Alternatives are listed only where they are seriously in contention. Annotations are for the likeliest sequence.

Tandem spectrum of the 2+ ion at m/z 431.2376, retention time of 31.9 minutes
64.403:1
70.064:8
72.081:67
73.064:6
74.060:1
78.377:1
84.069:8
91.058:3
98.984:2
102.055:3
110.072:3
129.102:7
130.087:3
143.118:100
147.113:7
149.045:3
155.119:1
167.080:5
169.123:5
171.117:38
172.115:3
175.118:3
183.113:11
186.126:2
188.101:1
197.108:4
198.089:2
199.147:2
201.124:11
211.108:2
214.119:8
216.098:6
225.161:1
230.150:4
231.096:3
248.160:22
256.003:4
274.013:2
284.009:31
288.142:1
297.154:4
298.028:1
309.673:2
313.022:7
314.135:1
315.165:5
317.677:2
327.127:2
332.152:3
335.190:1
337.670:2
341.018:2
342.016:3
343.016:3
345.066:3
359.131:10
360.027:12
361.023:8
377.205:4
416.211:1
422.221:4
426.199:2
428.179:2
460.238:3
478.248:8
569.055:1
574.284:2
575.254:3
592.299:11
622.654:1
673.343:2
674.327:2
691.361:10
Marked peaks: imm. V (72.081); imm. T (74.060); imm. E (102.055); y1-H2O (129.102); y1-NH3 (130.087); a2 (143.118); y1 (147.113); internal-NT-H2O (198.089); internal-VN (214.119); internal-NT (216.098); y2-H2O (230.150); internal-TE (231.096); y2 (248.160); y5-NH3^2 (288.142); internal-VNT-H2O (297.154); internal-VNT (315.165); y6-NH3^2 (337.670); y3 (377.205); y4-H2O (460.238); y4 (478.248); y5-H2O (574.284); y5 (592.299); y6-H2O (673.343); y6-NH3 (674.327); y6 (691.361)
Match: AVVNTETK, 0.99
Elemental formula: C36H64N10O14 | Mass error: +0.3 ppm | Matched intensity: 54% | Cleavages seen: 6 of 7 | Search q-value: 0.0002 | Source protein: Oxidoreductase, pyridine nucleotide-disulfide, class I (SPD_1415, A0A0H2ZMK9) | Residues: 379-386 | Stretches of unproven order: A1-V2

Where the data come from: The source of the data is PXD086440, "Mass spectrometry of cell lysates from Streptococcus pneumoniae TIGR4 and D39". Organisms in this study: Streptococcus pneumoniae TIGR4 and Streptococcus pneumoniae D39. Cleavage enzyme: trypsin. The peptides were measured on Q Exactive HF.